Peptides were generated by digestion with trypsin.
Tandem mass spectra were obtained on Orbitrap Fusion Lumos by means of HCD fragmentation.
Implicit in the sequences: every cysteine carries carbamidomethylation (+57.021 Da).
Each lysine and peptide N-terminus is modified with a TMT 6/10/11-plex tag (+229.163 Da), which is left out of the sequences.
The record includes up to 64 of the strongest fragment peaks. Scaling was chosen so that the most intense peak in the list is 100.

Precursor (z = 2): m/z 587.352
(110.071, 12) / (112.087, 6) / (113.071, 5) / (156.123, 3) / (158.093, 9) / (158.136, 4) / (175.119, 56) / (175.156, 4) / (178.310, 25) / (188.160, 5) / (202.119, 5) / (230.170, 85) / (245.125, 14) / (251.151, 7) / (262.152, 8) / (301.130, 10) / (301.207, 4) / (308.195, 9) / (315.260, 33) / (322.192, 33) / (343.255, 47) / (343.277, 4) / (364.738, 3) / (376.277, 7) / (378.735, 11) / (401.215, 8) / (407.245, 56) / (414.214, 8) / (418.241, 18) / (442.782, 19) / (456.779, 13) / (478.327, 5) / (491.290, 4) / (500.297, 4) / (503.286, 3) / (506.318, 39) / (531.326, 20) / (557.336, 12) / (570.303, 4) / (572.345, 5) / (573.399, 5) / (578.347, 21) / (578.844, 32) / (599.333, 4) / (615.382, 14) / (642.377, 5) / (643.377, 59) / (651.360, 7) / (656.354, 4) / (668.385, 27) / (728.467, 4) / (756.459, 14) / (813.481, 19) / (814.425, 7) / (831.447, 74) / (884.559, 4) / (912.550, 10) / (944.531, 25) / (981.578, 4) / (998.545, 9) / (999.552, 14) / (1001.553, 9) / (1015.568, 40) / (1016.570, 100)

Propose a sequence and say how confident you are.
{"IYHLGVSR": "very strong"}

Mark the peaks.
110.071 imm(H), 112.087 imm(R-NH3), 158.093 y1-NH3, 175.119 y1, 230.170 whole tag, 245.125 y2-NH3, 251.151 int(HL), 262.152 y2, 301.130 int(YH), 315.260 a1, 343.255 b1, 378.735 b4++, 401.215 y4-NH3, 407.245 b5++, 414.214 int(YHL), 418.241 y4, 456.779 b6++, 478.327 a2, 491.290 b7-H2O++, 500.297 b7++, 506.318 b2, 531.326 y5, 578.347 prec-H2O++, 578.844 prec-NH3++, 615.382 a3, 643.377 b3, 651.360 y6-NH3, 668.385 y6, 728.467 a4, 756.459 b4, 813.481 b5, 814.425 y7-NH3, 831.447 y7, 884.559 a6, 912.550 b6, 981.578 b7-H2O

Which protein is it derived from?
Uracil phosphoribosyltransferase, chloroplastic (UPP, Q9M336), residues 176 to 183 (other genes whose proteins hold it: 1).

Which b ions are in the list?
b1, b2, b3, b4, b5, b6 and b7.

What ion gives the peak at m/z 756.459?
What appears at m/z 756.459 is b4, namely the first 4 residues (IYHL), charge 1+.